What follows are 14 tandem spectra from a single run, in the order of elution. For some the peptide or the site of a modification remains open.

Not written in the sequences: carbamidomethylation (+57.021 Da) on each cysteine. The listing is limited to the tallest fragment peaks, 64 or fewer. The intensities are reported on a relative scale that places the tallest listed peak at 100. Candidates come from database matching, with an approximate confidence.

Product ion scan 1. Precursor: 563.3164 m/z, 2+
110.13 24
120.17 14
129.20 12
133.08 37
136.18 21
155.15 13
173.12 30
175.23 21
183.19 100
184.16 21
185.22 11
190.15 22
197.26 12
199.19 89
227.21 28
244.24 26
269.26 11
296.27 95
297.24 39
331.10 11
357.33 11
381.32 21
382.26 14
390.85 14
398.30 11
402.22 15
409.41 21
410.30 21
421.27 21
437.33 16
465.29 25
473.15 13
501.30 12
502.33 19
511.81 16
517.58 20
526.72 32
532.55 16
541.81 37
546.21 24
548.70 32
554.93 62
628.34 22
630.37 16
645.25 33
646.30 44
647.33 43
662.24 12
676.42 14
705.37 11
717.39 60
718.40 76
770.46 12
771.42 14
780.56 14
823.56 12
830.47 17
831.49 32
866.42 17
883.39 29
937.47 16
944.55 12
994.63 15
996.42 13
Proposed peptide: [+26.0157]-VGLIAGSGGGSPK
Conf.: 85%
Error: -0.6 ppm
Fragment assignments: [(244.24, "y2"), (502.33, "y6"), (646.30, "y8"), (717.39, "y9"), (830.47, "y10"), (183.19, "b2"), (296.27, "b3"), (409.41, "b4"), (129.20, "y1-H2O"), (227.21, "y2-NH3"), (628.34, "y8-H2O"), (155.15, "a2"), (381.32, "a4")]

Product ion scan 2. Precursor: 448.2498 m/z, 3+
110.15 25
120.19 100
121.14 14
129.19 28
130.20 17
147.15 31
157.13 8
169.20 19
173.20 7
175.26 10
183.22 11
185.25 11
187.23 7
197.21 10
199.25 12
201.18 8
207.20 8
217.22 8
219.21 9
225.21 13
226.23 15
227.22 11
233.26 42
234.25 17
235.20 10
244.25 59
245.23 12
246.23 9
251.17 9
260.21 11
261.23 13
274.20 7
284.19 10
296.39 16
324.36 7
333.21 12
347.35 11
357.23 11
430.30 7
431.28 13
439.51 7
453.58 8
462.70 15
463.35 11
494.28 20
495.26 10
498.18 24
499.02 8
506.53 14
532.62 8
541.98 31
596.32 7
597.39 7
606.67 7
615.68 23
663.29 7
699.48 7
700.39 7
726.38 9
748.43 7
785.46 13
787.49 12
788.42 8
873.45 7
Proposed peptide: IFSPISHLN[+0.9840]SVK
Conf.: 90%
Error: -1.3 ppm
Fragment assignments: [(147.15, "y1"), (333.21, "y3"), (785.46, "y7"), (498.18, "y9²⁺"), (541.98, "y10²⁺"), (615.68, "y11²⁺"), (261.23, "b2"), (129.19, "y1-H2O"), (430.30, "y4-H2O"), (431.28, "y4-NH3"), (439.51, "b8-H2O²⁺"), (233.26, "a2"), (110.15, "imm(H)"), (120.19, "imm(F)")]

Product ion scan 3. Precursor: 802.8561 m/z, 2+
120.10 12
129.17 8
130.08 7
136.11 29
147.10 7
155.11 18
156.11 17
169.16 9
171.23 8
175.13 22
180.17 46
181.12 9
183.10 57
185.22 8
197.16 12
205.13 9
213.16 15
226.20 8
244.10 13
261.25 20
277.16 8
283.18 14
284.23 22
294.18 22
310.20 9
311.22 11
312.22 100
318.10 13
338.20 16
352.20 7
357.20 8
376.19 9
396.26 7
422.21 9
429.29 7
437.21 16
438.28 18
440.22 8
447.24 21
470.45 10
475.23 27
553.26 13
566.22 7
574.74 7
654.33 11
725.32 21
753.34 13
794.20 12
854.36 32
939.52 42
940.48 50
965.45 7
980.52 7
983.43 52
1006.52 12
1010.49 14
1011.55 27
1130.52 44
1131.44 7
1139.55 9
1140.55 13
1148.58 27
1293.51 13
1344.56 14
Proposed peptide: [+26.0157]-VGEYFEECQVYR
Conf.: 70%
Fragment assignments: [(175.13, "y1"), (338.20, "y2"), (437.21, "y3"), (725.32, "y5"), (854.36, "y6"), (983.43, "y7"), (1130.52, "y8"), (566.22, "y8²⁺"), (1293.51, "y9"), (183.10, "b2"), (312.22, "b3"), (475.23, "b4"), (965.45, "y7-H2O"), (294.18, "b3-H2O"), (155.11, "a2"), (284.23, "a3"), (447.24, "a4"), (120.10, "imm(F)"), (136.11, "imm(Y)"), (1131.44, "y8 iso1")]

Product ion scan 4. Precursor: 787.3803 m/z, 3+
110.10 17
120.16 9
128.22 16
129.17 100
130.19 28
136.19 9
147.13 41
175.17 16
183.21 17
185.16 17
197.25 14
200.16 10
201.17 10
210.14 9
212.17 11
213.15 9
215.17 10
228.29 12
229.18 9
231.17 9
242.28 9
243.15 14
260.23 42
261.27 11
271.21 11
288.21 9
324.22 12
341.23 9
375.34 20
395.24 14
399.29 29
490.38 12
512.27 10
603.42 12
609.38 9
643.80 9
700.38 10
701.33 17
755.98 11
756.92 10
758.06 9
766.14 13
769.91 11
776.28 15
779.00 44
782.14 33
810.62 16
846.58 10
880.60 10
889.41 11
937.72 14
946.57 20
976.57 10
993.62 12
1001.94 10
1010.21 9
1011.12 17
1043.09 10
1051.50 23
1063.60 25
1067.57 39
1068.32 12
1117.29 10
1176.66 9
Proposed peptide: KVLESAIANAEHNDGADIDDLK, carrying a sodium ion in place of a proton (+21.982 Da) at an undetermined site
Conf.: 90%
Fragment assignments: [(147.13, "y1"), (260.23, "y2"), (375.34, "y3"), (490.38, "y4"), (603.42, "y5"), (395.24, "y7²⁺"), (846.58, "y8"), (810.62, "y15²⁺"), (228.29, "b2"), (341.23, "b3"), (643.80, "b12²⁺"), (993.62, "b19²⁺"), (129.17, "y1-H2O"), (242.28, "y2-H2O"), (243.15, "y2-NH3"), (210.14, "b2-H2O"), (324.22, "b3-NH3"), (200.16, "a2"), (700.38, "b13²⁺ or y6-H2O"), (701.33, "y6-NH3 or b20³⁺"), (110.10, "imm(H)")]

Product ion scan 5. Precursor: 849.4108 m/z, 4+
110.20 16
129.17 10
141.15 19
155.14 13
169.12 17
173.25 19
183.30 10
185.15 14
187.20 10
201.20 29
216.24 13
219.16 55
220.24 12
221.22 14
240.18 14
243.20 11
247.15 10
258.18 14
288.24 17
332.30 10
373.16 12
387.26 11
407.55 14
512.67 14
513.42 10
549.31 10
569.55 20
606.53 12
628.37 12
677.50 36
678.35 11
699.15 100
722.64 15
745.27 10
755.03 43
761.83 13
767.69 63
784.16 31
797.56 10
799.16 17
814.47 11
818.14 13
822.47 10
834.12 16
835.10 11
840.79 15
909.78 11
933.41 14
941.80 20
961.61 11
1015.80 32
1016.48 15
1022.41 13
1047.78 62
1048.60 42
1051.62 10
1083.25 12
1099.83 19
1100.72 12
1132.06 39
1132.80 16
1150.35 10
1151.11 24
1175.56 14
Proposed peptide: VTGETNTDDLSPAPDAW[+31.9898]SRPDIPLHAQAM[+15.9949]LK
Conf.: 80%
Fragment assignments: [(677.50, "y6"), (814.47, "y7"), (569.55, "y10²⁺"), (941.80, "y16²⁺"), (1047.78, "y18²⁺"), (699.15, "y18³⁺"), (1083.25, "y19²⁺"), (722.64, "y19³⁺"), (1132.06, "y20²⁺"), (755.03, "y20³⁺"), (1175.56, "y21²⁺"), (201.20, "b2"), (258.18, "b3"), (387.26, "b4"), (933.41, "b9"), (129.17, "y1-H2O"), (243.20, "y2-NH3"), (173.25, "a2"), (784.16, "y21³⁺ or b16-H2O²⁺"), (110.20, "imm(H)"), (678.35, "y6 iso1")]

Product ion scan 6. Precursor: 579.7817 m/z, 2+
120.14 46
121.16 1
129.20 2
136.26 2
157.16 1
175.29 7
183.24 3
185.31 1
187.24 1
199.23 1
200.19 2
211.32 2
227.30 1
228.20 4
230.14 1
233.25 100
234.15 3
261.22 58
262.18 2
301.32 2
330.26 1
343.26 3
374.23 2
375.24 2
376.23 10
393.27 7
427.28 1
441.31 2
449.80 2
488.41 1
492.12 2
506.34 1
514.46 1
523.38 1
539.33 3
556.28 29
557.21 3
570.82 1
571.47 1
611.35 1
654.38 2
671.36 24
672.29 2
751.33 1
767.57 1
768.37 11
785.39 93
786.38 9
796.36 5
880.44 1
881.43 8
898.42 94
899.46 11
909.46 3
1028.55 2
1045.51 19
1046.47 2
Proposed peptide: LFINDYW[+31.9898]R
Conf.: 90%
Error: -1.5 ppm
Fragment assignments: [(175.29, "y1"), (393.27, "y2"), (556.28, "y3"), (671.36, "y4"), (785.39, "y5"), (898.42, "y6"), (449.80, "y6²⁺"), (1045.51, "y7"), (261.22, "b2"), (376.23, "y2-NH3"), (539.33, "y3-NH3"), (768.37, "y5-NH3"), (881.43, "y6-NH3"), (1028.55, "y7-NH3"), (233.25, "a2"), (120.14, "imm(F)"), (557.21, "y3 iso1"), (672.29, "y4 iso1"), (786.38, "y5 iso1"), (899.46, "y6 iso1"), (1046.47, "y7 iso1")]

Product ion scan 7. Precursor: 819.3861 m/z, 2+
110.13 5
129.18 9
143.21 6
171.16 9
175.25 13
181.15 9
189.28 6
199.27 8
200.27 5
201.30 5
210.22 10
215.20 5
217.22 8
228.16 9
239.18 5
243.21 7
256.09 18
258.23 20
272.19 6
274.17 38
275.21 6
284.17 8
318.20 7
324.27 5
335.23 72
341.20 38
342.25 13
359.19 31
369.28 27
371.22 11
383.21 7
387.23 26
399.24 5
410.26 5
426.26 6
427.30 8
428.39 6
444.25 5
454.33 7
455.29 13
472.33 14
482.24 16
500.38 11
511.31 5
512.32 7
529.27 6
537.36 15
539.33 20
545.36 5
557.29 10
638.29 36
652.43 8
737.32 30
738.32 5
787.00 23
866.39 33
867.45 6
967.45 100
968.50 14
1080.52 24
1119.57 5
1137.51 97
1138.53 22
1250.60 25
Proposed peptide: ESGLLGLTEVTSDCR as its M+1 isotope
Conf.: 90%
Fragment assignments: [(175.25, "y1"), (335.23, "y2"), (537.36, "y4"), (638.29, "y5"), (737.32, "y6"), (866.39, "y7"), (967.45, "y8"), (1080.52, "y9"), (1137.51, "y10"), (1250.60, "y11"), (217.22, "b2"), (274.17, "b3"), (387.23, "b4"), (500.38, "b5"), (557.29, "b6"), (318.20, "y2-NH3"), (1119.57, "y10-H2O"), (256.09, "b3-H2O"), (369.28, "b4-H2O"), (482.24, "b5-H2O"), (539.33, "b6-H2O"), (652.43, "b7-H2O"), (359.19, "a4"), (472.33, "a5"), (529.27, "a6"), (738.32, "y6 iso1"), (867.45, "y7 iso1"), (968.50, "y8 iso1"), (1138.53, "y10 iso1")]

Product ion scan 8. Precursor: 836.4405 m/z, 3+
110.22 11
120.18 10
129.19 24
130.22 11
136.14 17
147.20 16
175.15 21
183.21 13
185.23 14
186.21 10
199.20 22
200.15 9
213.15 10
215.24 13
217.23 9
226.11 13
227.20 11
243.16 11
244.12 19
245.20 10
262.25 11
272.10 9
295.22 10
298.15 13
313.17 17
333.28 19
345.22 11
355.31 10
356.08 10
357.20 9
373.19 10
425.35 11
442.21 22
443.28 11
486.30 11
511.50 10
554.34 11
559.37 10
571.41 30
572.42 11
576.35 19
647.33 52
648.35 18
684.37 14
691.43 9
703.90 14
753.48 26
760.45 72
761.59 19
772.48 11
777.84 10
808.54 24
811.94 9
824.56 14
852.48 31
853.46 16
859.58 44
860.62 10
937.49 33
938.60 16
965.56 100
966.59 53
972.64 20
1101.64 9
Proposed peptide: [+42.0106]-EGTRPAVVIPTNEELVIAQDASR
Conf.: 45%
Fragment assignments: [(175.15, "y1"), (262.25, "y2"), (333.28, "y3"), (576.35, "y5"), (647.33, "y6"), (760.45, "y7"), (859.58, "y8"), (972.64, "y9"), (1101.64, "y10"), (486.30, "b4"), (753.48, "b7"), (852.48, "b8"), (965.56, "b9"), (703.90, "b13²⁺"), (824.56, "a8"), (648.35, "y6 iso1"), (761.59, "y7 iso1"), (853.46, "b8 iso1"), (860.62, "y8 iso1")]

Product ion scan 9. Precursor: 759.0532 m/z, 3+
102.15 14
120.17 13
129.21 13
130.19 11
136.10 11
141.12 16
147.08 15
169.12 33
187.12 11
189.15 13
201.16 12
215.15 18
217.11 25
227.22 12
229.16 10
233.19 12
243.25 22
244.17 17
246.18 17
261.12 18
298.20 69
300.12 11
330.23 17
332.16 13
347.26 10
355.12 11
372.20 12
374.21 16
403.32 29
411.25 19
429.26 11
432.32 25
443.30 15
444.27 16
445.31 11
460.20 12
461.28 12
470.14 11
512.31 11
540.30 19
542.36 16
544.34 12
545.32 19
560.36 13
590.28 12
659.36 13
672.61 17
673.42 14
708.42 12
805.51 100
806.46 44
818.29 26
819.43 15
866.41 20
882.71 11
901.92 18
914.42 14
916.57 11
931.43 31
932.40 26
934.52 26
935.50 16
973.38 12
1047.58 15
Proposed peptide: IW[+31.9898]QQDDLPAELEPYISVVK
Conf.: 85%
Error: -1.8 ppm
Fragment assignments: [(147.08, "y1"), (246.18, "y2"), (432.32, "y4"), (545.32, "y5"), (708.42, "y6"), (805.51, "y7"), (403.32, "y7²⁺"), (934.52, "y8"), (1047.58, "y9"), (332.16, "b2"), (460.20, "b3"), (818.29, "b6"), (931.43, "b7"), (229.16, "y2-NH3"), (914.42, "b7-NH3"), (136.10, "imm(Y)"), (806.46, "y7 iso1"), (819.43, "b6 iso1"), (935.50, "y8 iso1")]

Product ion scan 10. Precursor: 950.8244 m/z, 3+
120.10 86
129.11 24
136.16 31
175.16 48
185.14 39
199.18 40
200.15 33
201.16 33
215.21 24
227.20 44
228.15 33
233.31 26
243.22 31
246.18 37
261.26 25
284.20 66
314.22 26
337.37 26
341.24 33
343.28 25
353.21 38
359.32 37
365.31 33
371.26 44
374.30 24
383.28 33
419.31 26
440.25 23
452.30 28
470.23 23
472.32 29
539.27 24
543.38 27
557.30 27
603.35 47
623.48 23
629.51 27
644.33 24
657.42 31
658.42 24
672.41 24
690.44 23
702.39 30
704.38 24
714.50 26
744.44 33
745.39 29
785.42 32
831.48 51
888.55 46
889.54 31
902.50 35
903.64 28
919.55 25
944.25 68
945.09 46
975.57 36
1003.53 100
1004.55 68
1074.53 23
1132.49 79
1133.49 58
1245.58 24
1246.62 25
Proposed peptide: LAEFAASLVSPGESVFIEN[+0.9840]GSSNALLAR
Conf.: 98%
Error: +2.3 ppm
Fragment assignments: [(175.16, "y1"), (246.18, "y2"), (359.32, "y3"), (472.32, "y4"), (543.38, "y5"), (657.42, "y6"), (744.44, "y7"), (831.48, "y8"), (888.55, "y9"), (1003.53, "y10"), (1132.49, "y11"), (1245.58, "y12"), (623.48, "y12²⁺"), (185.14, "b2"), (314.22, "b3"), (603.35, "b6"), (690.44, "b7"), (902.50, "b9"), (1246.62, "b25²⁺"), (341.24, "y3-H2O"), (672.41, "b7-H2O"), (785.42, "b8-H2O"), (120.10, "imm(F)"), (889.54, "y9 iso1"), (1004.55, "y10 iso1"), (1133.49, "y11 iso1")]

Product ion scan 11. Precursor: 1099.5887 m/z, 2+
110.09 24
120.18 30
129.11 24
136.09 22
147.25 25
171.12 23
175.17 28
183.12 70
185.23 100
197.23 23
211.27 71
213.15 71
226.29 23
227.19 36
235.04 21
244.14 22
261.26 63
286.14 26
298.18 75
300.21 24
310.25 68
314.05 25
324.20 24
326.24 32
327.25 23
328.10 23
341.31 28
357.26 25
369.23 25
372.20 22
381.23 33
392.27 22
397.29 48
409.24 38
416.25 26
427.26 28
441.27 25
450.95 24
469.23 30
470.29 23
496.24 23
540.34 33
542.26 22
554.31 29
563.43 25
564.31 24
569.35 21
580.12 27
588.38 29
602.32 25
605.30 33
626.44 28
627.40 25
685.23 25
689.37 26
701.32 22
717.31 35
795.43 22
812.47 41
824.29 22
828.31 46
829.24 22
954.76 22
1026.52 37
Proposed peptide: AILIESGQPVEFDEPLVVIE as its M+1 isotope
Conf.: 80%
Fragment assignments: [(261.26, "y2"), (185.23, "b2"), (298.18, "b3"), (540.34, "b5"), (627.40, "b6"), (812.47, "b8"), (441.27, "y4-H2O"), (795.43, "b8-NH3"), (120.18, "imm(F)")]

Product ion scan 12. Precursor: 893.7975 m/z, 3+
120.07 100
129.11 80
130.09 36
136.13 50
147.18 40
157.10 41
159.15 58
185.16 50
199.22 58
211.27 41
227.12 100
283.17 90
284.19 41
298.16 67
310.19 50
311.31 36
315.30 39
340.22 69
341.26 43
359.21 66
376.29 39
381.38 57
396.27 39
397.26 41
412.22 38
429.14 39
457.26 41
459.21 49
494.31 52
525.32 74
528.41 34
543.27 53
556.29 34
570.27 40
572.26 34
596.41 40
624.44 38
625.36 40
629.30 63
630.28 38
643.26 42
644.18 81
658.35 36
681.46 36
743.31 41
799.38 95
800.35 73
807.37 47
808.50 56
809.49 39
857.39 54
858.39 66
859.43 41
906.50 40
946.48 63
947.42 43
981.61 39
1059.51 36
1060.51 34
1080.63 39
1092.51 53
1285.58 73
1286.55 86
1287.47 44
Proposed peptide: KWPLVAITN[+0.9840]GNAQPELFGLGDYFK
Conf.: 55%
Other contenders: KWPLVAITNGN[+0.9840]AQPELFGLGDYFK (20%); KWPLVAITNGNAQ[+0.9840]PELFGLGDYFK (10%)
Fragment assignments under the best match: [(147.18, "y1"), (457.26, "y3"), (572.26, "y4"), (629.30, "y5"), (799.38, "y7"), (946.48, "y8"), (1059.51, "y9"), (1285.58, "y11"), (412.22, "b3"), (525.32, "b4"), (624.44, "b5"), (808.50, "b7"), (129.11, "y1-H2O"), (315.30, "b2 or y5²⁺"), (120.07, "imm(F)"), (136.13, "imm(Y)"), (159.15, "imm(W)"), (947.42, "y8 iso1")]

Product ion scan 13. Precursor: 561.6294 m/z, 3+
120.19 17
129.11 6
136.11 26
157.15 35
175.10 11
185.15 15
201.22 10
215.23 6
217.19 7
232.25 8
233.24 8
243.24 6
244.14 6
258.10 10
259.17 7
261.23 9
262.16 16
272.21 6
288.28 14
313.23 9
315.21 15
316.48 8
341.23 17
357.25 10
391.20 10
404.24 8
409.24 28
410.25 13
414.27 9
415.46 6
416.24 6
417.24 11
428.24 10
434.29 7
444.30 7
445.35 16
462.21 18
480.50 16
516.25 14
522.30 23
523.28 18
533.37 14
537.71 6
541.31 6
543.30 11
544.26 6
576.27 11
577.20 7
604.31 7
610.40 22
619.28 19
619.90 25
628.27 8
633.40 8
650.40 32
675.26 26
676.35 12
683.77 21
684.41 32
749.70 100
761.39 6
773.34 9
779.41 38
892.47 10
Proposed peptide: [+42.0106]-QGISLSYLEQLFSR
Conf.: 85%
Error: -0.7 ppm
Fragment assignments: [(175.10, "y1"), (262.16, "y2"), (409.24, "y3"), (522.30, "y4"), (650.40, "y5"), (779.41, "y6"), (892.47, "y7"), (341.23, "b3"), (428.24, "b4"), (541.31, "b5"), (157.15, "y1-H2O"), (391.20, "y3-H2O"), (633.40, "y5-NH3"), (761.39, "y6-H2O"), (610.40, "b6-H2O"), (313.23, "a3"), (120.19, "imm(F)"), (136.11, "imm(Y)")]

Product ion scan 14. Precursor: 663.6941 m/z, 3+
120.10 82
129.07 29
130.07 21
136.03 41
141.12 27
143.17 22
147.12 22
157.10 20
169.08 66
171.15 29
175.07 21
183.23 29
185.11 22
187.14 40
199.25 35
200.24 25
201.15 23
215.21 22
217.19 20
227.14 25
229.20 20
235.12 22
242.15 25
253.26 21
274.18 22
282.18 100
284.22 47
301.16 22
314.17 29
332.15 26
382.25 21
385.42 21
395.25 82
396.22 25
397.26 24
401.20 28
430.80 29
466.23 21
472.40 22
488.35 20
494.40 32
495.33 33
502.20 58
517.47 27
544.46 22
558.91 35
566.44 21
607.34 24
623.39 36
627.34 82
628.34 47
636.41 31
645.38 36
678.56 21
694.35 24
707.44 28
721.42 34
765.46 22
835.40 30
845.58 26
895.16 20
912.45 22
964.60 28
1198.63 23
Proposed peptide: [+26.0157]-AAILPDAISFEQAAASFLK
Conf.: 90%
Error: -0.7 ppm
Fragment assignments: [(147.12, "y1"), (494.40, "y4"), (636.41, "y6"), (707.44, "y7"), (835.40, "y8"), (964.60, "y9"), (1198.63, "y11"), (169.08, "b2"), (282.18, "b3"), (395.25, "b4"), (607.34, "b6"), (129.07, "y1-H2O"), (242.15, "y2-H2O"), (845.58, "y16-H2O²⁺"), (430.80, "b9-H2O²⁺"), (141.12, "a2"), (120.10, "imm(F)"), (396.22, "b4 iso1")]

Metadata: Digestion protease: trypsin. Note that the instrument was Orbitrap Fusion Lumos. Low-resolution MS/MS; allow 0.5 m/z on fragment masses.